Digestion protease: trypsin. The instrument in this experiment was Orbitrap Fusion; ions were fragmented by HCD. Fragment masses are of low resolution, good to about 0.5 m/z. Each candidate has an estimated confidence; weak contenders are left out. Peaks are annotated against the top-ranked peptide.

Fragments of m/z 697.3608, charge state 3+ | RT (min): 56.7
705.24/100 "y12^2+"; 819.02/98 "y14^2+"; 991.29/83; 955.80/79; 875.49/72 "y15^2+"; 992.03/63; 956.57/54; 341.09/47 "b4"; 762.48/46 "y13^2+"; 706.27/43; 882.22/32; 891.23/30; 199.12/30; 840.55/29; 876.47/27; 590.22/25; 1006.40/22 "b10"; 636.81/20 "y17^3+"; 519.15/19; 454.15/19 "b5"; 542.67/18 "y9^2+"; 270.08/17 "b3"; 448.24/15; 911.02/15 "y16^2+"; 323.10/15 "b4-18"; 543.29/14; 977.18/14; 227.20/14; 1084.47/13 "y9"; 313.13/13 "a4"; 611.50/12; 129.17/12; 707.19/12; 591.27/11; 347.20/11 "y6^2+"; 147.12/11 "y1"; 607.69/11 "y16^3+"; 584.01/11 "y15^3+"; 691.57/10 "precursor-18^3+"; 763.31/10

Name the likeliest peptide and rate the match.
* [Gln->pyro-Glu]-QASALIDRPAPFFERSSSK [0.99]